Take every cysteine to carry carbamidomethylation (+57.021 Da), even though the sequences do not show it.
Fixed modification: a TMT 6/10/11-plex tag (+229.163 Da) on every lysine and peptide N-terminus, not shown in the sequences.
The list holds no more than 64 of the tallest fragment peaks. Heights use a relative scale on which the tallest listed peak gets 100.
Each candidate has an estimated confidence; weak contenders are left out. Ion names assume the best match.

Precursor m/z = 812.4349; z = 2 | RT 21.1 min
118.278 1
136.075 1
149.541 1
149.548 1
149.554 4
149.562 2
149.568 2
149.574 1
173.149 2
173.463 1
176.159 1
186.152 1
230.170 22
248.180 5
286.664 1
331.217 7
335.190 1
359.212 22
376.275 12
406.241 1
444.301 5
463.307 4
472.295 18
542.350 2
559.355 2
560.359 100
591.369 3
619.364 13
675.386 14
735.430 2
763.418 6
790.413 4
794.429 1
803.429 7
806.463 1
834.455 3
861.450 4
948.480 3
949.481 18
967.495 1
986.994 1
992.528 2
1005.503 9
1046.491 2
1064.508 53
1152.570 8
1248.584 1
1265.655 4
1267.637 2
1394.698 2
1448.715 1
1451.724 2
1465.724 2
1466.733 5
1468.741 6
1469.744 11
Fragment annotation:
376.275  y1 +K
463.307  y2 +S
560.359  y3 +P
675.386  y4 +D
790.413  y5 +D
861.450  y6 +A
948.480  y7 +S
1005.503  y8 +G
1152.570  y9 +F
1265.655  y10 +L
359.212  b1 +E
472.295  b2 +L
619.364  b3 +F
763.418  b5 +GS
834.455  b6 +A
949.481  b7 +D
1064.508  b8 +D
1248.584  b10 +PS
542.350  y3-18
1046.491  b8-18
331.217  a1
444.301  a2
591.369  a3
806.463  a6
803.429  precursor-18^2
230.170  whole tag
Sequence: ELFGSADDPSK
Confidence: 99%
Modified residues: only the fixed ones
Mass error: -0.3 ppm
Cleavages seen: 10 of 10
From protein: ATP-dependent RNA helicase DED1 (CTHT_0065070, G0SG53)
Species: Chaetomium thermophilum
Neutral mass: 1622.855 Da

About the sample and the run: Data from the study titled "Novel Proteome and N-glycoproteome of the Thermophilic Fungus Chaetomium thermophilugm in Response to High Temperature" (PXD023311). Species of origin: Thermochaetoides thermophila. Experimental condition: strain: CGMCC 3.17990; material: mycelium; medium: CCM medium; time: 3 days growth; temperature: 30, 50 and 55 °C mixed in one TMT set; fraction: 8. Cleavage enzyme: trypsin. How were the spectra acquired? On Q Exactive Plus, using HCD.